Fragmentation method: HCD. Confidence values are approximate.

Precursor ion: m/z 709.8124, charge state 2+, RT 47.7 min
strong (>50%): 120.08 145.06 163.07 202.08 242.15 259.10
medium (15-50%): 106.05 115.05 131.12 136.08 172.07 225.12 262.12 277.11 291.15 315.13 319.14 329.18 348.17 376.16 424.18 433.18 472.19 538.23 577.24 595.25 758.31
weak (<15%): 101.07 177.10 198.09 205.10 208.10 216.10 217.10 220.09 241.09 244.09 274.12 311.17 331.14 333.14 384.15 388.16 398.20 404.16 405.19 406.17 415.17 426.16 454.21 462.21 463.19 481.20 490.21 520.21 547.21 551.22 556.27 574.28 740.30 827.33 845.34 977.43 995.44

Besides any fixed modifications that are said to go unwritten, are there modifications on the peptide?
Modifications to report: none.

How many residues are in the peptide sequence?
Residue count: 16.

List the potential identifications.
  LQSSSASYGGGFGGGS (prob. 0.99)

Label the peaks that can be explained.
101.07 = immonium Q; 106.05 = y1; 115.05 = internal-GG; 120.08 = immonium F; 136.08 = immonium Y; 145.06 = y2-H2O; 163.07 = y2; 172.07 = internal-GGG; 177.10 = internal-GF-CO; 198.09 = internal-QS-H2O; 202.08 = y3-H2O; 205.10 = internal-GF; 216.10 = internal-QS; 220.09 = y3; 225.12 = b2-NH3; 242.15 = b2; 259.10 = y4-H2O; 262.12 = internal-GGF; 277.11 = y4; 311.17 = b3-H2O; 319.14 = internal-GGGF; 329.18 = b3; 333.14 = internal-SSSA; 398.20 = b4-H2O; 406.17 = y5-H2O; 424.18 = y5; 463.19 = y6-H2O; 481.20 = y6; 520.21 = y7-H2O; 538.23 = y7; 556.27 = b6-H2O; 574.28 = b6; 577.24 = y8-H2O; 595.25 = y8; 740.30 = y9-H2O; 758.31 = y9; 827.33 = y10-H2O; 845.34 = y10; 977.43 = b11-H2O; 995.44 = b11

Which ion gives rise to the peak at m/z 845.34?
The ion y10 gives the peak at m/z 845.34; it corresponds to the last 10 residues (SYGGGFGGGS), charge 1+.

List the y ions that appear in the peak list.
y1, y2, y3, y4, y5, y6, y7, y8, y9 and y10.